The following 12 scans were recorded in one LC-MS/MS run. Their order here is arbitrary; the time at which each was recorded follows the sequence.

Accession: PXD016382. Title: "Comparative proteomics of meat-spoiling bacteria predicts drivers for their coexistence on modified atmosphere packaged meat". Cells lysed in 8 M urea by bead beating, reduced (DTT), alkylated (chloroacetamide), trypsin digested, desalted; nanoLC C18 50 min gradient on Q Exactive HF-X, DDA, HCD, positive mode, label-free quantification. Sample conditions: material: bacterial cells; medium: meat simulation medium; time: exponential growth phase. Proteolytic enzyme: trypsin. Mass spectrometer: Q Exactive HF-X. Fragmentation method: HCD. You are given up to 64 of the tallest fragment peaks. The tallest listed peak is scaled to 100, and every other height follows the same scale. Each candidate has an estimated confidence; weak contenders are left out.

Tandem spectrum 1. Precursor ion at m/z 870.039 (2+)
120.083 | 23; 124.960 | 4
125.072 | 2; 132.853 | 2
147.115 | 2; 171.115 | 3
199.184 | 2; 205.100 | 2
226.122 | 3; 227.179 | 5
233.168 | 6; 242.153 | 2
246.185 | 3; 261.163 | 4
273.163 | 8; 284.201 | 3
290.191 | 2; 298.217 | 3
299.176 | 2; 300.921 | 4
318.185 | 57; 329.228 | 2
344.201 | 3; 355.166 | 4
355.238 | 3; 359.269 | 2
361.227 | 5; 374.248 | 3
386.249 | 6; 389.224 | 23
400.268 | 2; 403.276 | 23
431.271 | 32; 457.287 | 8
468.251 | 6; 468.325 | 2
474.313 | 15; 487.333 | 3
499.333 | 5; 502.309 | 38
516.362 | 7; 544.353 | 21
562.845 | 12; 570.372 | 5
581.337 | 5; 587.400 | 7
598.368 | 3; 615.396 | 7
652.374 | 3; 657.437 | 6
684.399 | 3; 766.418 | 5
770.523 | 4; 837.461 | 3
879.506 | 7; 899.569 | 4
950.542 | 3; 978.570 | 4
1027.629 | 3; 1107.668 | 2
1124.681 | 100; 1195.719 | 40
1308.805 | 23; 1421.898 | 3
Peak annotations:
147.12	y1 +K
246.19	y2 +V
359.27	y3 +I
487.33	y4 +Q
657.44	y6 +IG
770.52	y7 +L
899.57	y8 +E
1027.63	y9 +Q
1124.68	y10 +P
562.85	y10++
598.37	y11++ +A
1308.81	y12 +L
1421.90	y13 +I
171.12	b2 +IG
318.19	b3 +F
431.27	b4 +I
544.35	b5 +L
615.40	b6 +A
1195.72	b11
290.19	a3
403.28	a4
516.36	a5
587.40	a6
199.18	int(IL-CO)
205.10	int(GF)
226.12	int(PQ)
227.18	int(IL)
233.17	int(FI-CO)
242.15	int(QI)
261.16	int(FI)
284.20	int(LIG)
298.22	int(ILA)
299.18	int(IGQ)
355.17	int(PQE)
374.25	int(FIL)
468.25	int(PQEL)
581.34	int(PQELI)
120.08	imm F
Peptide: IGFILAPQELIGQIVK
Probability correct: 0.99
Also possible: nothing close
Eluted at 69.3 min

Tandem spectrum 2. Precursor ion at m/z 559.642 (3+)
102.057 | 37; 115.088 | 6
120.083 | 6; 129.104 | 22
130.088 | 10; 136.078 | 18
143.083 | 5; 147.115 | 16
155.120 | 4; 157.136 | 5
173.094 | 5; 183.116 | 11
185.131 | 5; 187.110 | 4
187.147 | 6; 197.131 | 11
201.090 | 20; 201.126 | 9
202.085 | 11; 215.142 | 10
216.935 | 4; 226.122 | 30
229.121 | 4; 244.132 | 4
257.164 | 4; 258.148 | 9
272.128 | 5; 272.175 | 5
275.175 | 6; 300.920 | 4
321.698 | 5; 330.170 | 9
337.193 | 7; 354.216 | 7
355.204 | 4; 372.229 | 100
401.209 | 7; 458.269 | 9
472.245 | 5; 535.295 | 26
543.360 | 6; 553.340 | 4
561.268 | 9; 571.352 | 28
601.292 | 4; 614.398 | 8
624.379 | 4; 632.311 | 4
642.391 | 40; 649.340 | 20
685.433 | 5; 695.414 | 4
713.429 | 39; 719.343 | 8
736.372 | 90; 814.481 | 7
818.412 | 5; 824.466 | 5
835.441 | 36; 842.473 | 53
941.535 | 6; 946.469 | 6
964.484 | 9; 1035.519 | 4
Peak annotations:
147.12	y1 +K
275.18	y2 +Q
372.23	y3 +P
535.30	y4 +Y
649.34	y5 +N
736.37	y6 +S
835.44	y7 +V
964.48	y8 +E
1035.52	y9 +A
458.27	b4
571.35	b5 +L
642.39	b6 +A
321.70	b6++
713.43	b7 +A
842.47	b8 +E
941.54	b9 +V
129.10	y1-H2O
130.09	y1-NH3
257.16	y2-H2O
258.15	y2-NH3
354.22	y3-H2O
355.20	y3-NH3
632.31	y5-NH3
719.34	y6-NH3
818.41	y7-NH3
946.47	y8-H2O
553.34	b5-H2O
624.38	b6-H2O
695.41	b7-H2O
824.47	b8-H2O
543.36	a5
614.40	a6
685.43	a7
814.48	a8
115.09	int(AA-CO)
143.08	int(AA)
157.14	int(LA-CO)
173.09	int(AE-CO)
183.12	int(LS-H2O)
185.13	int(LA)
187.11	int(VS)
201.09	int(AE)
201.13	int(LS)
202.09	int(SN)
226.12	int(PQ)
229.12	int(EV)
272.13	int(AAE)
330.17	int(LSE)
401.21	int(SELA)
102.06	imm E
136.08	imm Y
Peptide: KLSELAAEVSNYPQK
Probability correct: 0.99
Also possible: nothing close
Eluted at 42.2 min

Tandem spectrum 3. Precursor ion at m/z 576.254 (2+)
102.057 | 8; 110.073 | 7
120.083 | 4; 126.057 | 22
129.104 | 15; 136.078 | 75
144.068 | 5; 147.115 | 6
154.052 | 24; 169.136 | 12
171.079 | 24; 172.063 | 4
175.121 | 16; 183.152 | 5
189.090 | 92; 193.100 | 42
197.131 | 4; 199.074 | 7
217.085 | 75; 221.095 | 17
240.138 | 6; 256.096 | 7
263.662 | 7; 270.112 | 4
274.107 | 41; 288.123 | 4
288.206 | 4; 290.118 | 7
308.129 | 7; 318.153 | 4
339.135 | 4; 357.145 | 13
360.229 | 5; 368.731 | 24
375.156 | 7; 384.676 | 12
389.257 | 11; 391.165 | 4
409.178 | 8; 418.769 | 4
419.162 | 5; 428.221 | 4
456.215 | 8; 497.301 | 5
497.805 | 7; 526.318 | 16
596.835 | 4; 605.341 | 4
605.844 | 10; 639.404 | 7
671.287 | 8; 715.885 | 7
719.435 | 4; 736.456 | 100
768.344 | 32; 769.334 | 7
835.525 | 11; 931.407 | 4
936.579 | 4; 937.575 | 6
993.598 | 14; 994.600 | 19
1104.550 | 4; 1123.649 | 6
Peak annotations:
175.12	y1 +R
671.29	y5
768.34	y6 +P
384.68	y6++
931.41	y7 +Y
221.10	b2 +GY
193.10	a2
136.08	imm Y
Peptide: GYYPSYMDR
Probability correct: 0.98
Also possible: nothing close
Eluted at 39.6 min

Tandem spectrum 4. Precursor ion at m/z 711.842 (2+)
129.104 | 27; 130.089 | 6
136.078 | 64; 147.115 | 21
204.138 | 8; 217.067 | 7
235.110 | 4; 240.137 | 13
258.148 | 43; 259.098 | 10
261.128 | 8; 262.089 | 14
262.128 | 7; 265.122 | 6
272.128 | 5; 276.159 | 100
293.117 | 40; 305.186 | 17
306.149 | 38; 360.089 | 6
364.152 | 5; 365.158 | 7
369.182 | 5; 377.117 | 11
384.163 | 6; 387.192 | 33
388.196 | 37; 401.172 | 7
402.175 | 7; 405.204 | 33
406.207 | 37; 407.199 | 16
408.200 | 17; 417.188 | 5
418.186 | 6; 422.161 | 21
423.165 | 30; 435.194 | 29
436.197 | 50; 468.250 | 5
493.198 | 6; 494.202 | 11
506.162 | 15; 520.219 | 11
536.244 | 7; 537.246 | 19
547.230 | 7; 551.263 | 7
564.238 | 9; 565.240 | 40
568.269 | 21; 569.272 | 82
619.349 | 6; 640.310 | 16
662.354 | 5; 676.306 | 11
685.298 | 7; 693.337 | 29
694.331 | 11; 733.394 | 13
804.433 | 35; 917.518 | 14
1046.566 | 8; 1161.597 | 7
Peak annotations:
147.12	y1 +K
204.14	y2 +G
305.19	y3 +T
619.35	y6 +TNV
733.39	y7 +N
804.43	y8 +A
917.52	y9 +I
1046.57	y10 +E
1161.60	y11 +D
262.09	b2 +M[Oxidation]N
377.12	b3 +D
506.16	b4 +E
129.10	y1-H2O
130.09	y1-NH3
360.09	b3-NH3
Peptide: M[Oxidation]NDEIANTNVTGK
Probability correct: 0.99
Also possible: nothing close
Eluted at 31.6 min

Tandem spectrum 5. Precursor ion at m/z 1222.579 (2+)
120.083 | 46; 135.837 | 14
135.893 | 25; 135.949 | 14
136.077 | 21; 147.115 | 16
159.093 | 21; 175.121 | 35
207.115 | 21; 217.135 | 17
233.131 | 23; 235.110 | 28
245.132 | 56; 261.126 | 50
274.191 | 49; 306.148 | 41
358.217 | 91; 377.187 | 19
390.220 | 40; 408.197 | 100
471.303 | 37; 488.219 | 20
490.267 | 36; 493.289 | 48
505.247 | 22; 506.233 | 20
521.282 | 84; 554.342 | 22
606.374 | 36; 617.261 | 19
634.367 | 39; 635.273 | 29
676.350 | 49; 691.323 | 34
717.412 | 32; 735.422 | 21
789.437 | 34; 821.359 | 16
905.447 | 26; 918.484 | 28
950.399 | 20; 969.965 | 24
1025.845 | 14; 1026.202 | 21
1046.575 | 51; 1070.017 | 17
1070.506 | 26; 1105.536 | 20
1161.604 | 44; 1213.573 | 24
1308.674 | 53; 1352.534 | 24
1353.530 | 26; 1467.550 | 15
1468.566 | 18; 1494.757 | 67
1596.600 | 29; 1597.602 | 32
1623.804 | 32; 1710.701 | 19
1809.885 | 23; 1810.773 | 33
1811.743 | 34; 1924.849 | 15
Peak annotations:
175.12	y1 +R
274.19	y2 +V
490.27	y4 +SE
676.35	y5 +W
789.44	y6 +I
918.48	y7 +E
1046.58	y8 +K
1161.60	y9 +D
1308.67	y10 +F
1494.76	y11 +W
1623.80	y12 +E
1809.89	y13 +W
905.45	y13++
969.97	y14++ +E
1070.02	y16++ +AE
1105.54	y17++ +A
235.11	b2 +SF
306.15	b3 +A
377.19	b4 +A
506.23	b5 +E
635.27	b6 +E
821.36	b7 +W
950.40	b8 +E
488.22	b5-H2O
617.26	b6-H2O
207.12	a2
1213.57	precursor-H2O++
120.08	imm F
159.09	imm W
Peptide: SFAAEEWEWFDKEIWSEVR
Probability correct: 0.99
Also possible: nothing close
Likely interfering peptide: YPFIITIEDGMDENDWDGWK (2+), giving y1 147.12, b2 261.13, y3 390.22, b3 408.20, y4 505.25, b4 521.28, b5 634.37, b6 735.42, y11 1352.53, y13 1596.60
Eluted at 65.8 min

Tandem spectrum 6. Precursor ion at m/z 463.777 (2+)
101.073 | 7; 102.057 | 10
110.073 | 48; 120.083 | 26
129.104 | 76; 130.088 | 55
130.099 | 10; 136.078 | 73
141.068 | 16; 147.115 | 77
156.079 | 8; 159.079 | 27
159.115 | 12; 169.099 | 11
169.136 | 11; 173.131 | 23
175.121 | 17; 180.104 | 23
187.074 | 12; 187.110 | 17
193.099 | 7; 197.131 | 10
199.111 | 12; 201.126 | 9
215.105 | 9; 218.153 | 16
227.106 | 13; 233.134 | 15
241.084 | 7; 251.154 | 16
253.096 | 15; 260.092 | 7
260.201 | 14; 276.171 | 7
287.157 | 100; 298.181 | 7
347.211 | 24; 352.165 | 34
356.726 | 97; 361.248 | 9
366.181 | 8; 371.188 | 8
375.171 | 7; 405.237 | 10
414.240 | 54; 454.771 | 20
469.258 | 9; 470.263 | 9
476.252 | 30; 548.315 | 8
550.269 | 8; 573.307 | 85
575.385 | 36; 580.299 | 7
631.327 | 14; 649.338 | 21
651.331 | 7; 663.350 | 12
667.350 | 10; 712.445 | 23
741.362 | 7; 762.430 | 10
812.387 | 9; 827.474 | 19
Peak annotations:
147.12	y1 +K
260.20	y2 +L
361.25	y3 +T
575.39	y5 +LT
712.45	y6 +H
356.73	y6++
827.47	y7 +D
414.24	y7++
215.11	b2 +VD
352.17	b3 +H
667.35	b6 +LTT
129.10	y1-H2O
130.09	y1-NH3
405.24	y7-H2O++
649.34	b6-H2O
762.43	b7-H2O
187.11	a2
454.77	precursor-H2O++
366.18	int(DHL)
110.07	imm H
Peptide: VDHLTTLK
Probability correct: 0.99
Also possible: nothing close
Eluted at 30.1 min

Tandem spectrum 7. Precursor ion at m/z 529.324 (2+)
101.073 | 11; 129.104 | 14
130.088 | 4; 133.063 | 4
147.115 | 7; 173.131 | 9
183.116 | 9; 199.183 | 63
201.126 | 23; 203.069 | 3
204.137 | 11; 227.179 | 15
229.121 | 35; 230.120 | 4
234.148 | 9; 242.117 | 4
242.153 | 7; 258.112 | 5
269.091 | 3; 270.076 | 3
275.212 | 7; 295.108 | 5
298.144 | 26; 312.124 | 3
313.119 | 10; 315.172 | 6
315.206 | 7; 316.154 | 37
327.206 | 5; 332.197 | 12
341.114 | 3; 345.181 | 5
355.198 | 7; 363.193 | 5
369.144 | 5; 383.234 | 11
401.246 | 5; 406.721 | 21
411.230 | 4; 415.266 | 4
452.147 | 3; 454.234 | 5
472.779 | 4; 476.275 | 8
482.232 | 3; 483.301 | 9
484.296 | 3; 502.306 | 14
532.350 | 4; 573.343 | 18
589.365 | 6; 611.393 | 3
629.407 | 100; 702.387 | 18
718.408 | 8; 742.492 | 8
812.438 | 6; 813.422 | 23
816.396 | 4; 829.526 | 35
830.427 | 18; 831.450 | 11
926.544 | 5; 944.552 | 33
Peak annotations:
147.12	y1 +K
275.21	y2 +K
532.35	y5 +SGL
629.41	y6 +P
315.21	y6++
742.49	y7 +L
829.53	y8 +S
415.27	y8++
944.55	y9 +D
472.78	y9++
229.12	b2 +ID
316.15	b3 +S
129.10	y1-H2O
130.09	y1-NH3
611.39	y6-H2O
926.54	y9-H2O
298.14	b3-H2O
411.23	b4-H2O
201.13	a2
203.07	int(DS)
242.12	int(PSG)
483.30	int(PSGLK)
Peptide: IDSLPSGLKK
Probability correct: 0.99
Also possible: nothing close
Likely interfering peptide: LIQEAGLQGK (2+), giving y2 204.14, b2 227.18, y3 332.20, y5 502.31, y6 573.34, y7 702.39
Eluted at 34.2 min

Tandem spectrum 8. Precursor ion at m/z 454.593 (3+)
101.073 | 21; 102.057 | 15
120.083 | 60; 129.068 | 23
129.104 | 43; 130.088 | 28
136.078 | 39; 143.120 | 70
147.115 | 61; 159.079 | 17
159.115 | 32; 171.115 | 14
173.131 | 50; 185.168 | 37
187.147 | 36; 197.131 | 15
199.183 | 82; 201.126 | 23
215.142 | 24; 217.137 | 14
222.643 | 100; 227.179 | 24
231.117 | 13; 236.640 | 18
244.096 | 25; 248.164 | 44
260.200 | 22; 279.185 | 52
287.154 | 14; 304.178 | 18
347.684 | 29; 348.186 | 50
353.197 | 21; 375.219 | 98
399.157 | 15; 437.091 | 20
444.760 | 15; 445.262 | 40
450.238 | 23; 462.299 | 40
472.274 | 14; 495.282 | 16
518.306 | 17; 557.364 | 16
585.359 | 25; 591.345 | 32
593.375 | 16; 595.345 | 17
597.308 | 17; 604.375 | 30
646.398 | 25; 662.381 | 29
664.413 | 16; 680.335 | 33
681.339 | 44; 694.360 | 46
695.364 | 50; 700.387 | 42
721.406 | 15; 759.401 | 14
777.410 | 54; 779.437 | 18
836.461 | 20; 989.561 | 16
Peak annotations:
147.12	y1 +K
248.16	y2 +T
462.30	y4 +TI
591.35	y5 +E
662.38	y6 +A
777.41	y7 +D
304.18	b2 +FR
375.22	b3 +A
472.27	b4 +P
236.64	b4++
585.36	b5 +I
700.39	b6 +D
129.10	y1-H2O
130.09	y1-NH3
759.40	y7-H2O
287.15	b2-NH3
557.36	a5
102.06	imm E
120.08	imm F
Peptide: FRAPIDAETITK
Probability correct: 0.99
Also possible: nothing close
Eluted at 41.6 min

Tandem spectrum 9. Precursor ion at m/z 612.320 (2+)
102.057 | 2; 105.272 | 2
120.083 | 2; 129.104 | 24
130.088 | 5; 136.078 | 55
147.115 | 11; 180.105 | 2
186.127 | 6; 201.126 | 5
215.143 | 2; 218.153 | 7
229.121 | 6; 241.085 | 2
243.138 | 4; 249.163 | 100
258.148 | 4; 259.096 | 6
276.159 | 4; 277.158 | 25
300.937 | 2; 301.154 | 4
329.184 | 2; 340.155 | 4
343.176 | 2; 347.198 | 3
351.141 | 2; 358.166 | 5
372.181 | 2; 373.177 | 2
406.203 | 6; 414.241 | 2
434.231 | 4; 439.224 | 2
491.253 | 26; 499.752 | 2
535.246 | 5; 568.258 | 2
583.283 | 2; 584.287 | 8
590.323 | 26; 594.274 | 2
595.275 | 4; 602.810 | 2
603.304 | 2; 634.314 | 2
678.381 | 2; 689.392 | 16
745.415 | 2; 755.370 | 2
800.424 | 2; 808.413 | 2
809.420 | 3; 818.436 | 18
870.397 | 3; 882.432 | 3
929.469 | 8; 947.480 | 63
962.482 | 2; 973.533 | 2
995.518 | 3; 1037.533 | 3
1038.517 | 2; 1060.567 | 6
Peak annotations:
147.12	y1 +K
218.15	y2 +A
347.20	y3 +E
434.23	y4 +S
491.25	y5 +G
590.32	y6 +V
689.39	y7 +V
818.44	y8 +E
947.48	y9 +E
1060.57	y10 +I
277.16	b2 +YI
406.20	b3 +E
535.25	b4 +E
634.31	b5 +V
129.10	y1-H2O
130.09	y1-NH3
201.13	y2-NH3
329.18	y3-H2O
800.42	y8-H2O
929.47	y9-H2O
249.16	a2
215.14	int(IE-CO)
229.12	int(EV)
241.09	int(EE-H2O)
243.14	int(IE)
259.10	int(EE)
340.16	int(EEV-H2O)
358.17	int(EEV)
372.18	int(IEE)
373.18	int(VGSE)
102.06	imm E
136.08	imm Y
Peptide: YIEEVVGSEAK
Probability correct: 0.99
Also possible: nothing close
Eluted at 38.0 min

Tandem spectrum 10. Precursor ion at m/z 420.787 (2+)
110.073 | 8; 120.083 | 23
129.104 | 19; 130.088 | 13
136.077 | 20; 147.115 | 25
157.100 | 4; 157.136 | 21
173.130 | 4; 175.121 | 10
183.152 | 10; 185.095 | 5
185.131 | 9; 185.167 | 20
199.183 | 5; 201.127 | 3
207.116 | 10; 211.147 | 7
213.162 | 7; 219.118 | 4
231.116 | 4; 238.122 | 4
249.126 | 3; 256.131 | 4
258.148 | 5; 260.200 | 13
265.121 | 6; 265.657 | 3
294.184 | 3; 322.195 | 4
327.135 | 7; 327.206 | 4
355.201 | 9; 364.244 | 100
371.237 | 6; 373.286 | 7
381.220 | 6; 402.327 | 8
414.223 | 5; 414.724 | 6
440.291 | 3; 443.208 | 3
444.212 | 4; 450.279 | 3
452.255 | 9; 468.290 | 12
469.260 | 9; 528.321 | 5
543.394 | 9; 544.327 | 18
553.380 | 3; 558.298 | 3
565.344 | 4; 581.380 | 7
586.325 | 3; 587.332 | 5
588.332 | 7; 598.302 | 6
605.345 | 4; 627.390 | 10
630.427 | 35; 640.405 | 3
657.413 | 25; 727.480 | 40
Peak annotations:
147.12	y1 +K
260.20	y2 +L
373.29	y3 +L
543.39	y5 +AV
630.43	y6 +S
727.48	y7 +P
364.24	y7++
211.15	b2 +IP
468.29	b5 +SAV
129.10	y1-H2O
130.09	y1-NH3
450.28	b5-H2O
183.15	a2
440.29	a5
157.10	int(PS-CO)
185.10	int(PS)
185.17	int(VL-CO)
213.16	int(VL)
238.12	int(PSA-H2O)
256.13	int(PSA)
258.15	int(SAV)
355.20	int(PSAV)
371.24	int(SAVL)
Peptide: IPSAVLLK
Probability correct: 0.99
Also possible: nothing close
Eluted at 44.6 min

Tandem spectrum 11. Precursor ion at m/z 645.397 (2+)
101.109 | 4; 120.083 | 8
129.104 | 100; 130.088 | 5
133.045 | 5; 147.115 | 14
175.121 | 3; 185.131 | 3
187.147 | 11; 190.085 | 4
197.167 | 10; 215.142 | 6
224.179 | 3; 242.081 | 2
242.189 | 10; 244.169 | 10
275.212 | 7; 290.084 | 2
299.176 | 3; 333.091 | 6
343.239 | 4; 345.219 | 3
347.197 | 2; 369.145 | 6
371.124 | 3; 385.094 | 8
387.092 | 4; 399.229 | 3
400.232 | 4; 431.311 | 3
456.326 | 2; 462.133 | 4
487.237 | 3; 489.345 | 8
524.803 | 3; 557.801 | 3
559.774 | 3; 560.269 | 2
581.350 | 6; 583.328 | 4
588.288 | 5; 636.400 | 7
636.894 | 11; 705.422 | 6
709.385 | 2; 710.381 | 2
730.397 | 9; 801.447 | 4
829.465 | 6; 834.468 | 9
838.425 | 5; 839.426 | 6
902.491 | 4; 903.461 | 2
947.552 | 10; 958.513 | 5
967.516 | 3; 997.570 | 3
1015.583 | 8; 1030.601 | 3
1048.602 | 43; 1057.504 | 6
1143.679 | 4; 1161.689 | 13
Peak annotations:
147.12	y1 +K
275.21	y2 +K
489.35	y4 +TL
705.42	y6 +TD
834.47	y7 +E
947.55	y8 +L
1048.60	y9 +T
524.80	y9++
1161.69	y10 +I
581.35	y10++
242.19	b2 +KI
343.24	b3 +T
456.33	b4 +L
801.45	b7 +ETD
902.49	b8 +T
1015.58	b9 +L
1143.68	b10 +K
129.10	y1-H2O
130.09	y1-NH3
1030.60	y9-H2O
224.18	b2-H2O
997.57	b9-H2O
101.11	a1
Peptide: KITLETDTLKK
Probability correct: 0.99
Also possible: nothing close
Likely interfering peptide: DGC[Carbamidomethyl]EVFTHTPK (2+), giving y2 244.17, b3 333.09, y3 345.22, b4 462.13, y5 583.33, y6 730.40, y7 829.47, y8 958.51
Eluted at 32.9 min

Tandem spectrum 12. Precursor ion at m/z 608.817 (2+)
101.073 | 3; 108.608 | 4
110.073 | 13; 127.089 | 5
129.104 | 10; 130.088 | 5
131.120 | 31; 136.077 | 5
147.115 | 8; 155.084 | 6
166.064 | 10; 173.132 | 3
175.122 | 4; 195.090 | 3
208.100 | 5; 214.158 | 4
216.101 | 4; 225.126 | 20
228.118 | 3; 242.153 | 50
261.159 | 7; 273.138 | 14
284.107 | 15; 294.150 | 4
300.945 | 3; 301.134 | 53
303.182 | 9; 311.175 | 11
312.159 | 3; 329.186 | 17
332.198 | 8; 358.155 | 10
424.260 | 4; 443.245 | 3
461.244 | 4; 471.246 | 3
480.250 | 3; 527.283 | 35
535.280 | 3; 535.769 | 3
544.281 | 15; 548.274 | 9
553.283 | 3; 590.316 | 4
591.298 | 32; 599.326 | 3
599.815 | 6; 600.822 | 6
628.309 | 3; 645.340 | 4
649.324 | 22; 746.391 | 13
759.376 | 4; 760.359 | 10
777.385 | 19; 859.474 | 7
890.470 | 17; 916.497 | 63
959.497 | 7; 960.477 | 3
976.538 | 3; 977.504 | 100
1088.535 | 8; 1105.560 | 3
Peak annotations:
175.12	y1 +R
303.18	y2 +Q
645.34	y5 +NVE
746.39	y6 +T
859.47	y7 +L
916.50	y8 +G
527.28	y9++ +H
301.13	b2 +YH
358.16	b3 +G
471.25	b4 +L
628.31	y5-NH3
273.14	a2
443.25	a4
599.82	precursor-H2O++
311.18	int(LTN-H2O)
329.19	int(LTN)
101.07	imm Q
110.07	imm H
136.08	imm Y
Peptide: YHGLTNVEQR
Probability correct: 0.99
Also possible: nothing close
Eluted at 29.2 min